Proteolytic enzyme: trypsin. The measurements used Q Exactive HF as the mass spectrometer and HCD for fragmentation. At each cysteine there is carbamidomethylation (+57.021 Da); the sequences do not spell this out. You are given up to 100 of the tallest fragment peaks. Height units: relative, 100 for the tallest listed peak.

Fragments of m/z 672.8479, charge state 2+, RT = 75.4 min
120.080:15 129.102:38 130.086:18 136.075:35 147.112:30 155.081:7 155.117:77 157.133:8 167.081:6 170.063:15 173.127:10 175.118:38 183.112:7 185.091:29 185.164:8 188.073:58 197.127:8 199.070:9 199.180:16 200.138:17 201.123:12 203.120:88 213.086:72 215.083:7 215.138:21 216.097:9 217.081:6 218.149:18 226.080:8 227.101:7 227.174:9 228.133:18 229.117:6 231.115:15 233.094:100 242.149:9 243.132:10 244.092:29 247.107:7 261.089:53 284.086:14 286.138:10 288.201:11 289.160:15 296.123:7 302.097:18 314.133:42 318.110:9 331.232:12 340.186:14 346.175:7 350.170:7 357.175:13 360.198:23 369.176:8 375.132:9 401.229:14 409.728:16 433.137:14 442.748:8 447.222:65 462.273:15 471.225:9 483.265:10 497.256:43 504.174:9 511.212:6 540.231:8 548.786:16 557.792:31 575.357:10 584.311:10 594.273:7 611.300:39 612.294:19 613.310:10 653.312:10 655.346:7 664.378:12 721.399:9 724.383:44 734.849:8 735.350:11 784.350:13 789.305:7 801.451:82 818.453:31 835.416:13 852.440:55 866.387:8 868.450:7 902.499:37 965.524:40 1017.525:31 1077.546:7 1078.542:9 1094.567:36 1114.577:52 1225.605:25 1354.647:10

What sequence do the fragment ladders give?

The precursor, m/z 672.8479 with charge state 2+, has neutral mass 1343.681 Da.

y series, read from the C-terminus, starting from water plus a proton (19.018):
y1 147.112: +128.094 = K
y2 218.149: +71.037 = A
y3 331.232: +113.083 = L/I
y4 462.273: +131.041 = M
y5 575.357: +113.084 = L/I
y7 801.451: +226.094 = possibly E + P (order not shown)
y8 902.499: +101.048 = T
y9 1017.525: +115.026 = D
y10 1114.577: +97.052 = P
From the final y ion to the whole peptide (MH+): 230.11 = possibly M + V (order not shown)

The steps fix {230.11}PDT{226.094}LMLAK, where a mass stands for residues that they leave open. Each L may be isoleucine.

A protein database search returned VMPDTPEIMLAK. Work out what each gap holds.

230.11 Da is VM, whose residues add up to 230.109.
226.094 Da is PE, whose residues add up to 226.095.
The whole peptide comes to 1343.683 Da, against 1343.681 measured.

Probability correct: 0.99
Assignments: 203.120: a2, 801.451: y7, 1114.577: y10, 314.133: int PDT, 129.102: y1-H2O, 902.499: y8, 1017.525: y9, 557.792: y10(2+), 147.112: y1, 218.149: y2, 130.086: y1-NH3, 200.138: y2-H2O, 548.786: y10-H2O(2+), 462.273: y4, 231.115: b2, 340.186: int PEI, 401.229: y7(2+), 331.232: y3, 201.123: y2-NH3, 575.357: y5, 653.312: int PDTPEI, 584.311: int PEIML, 471.225: int PEIM, 540.231: int PDTPE, 442.748: y8-H2O(2+), 655.346: int PEIMLA, 296.123: int PDT-H2O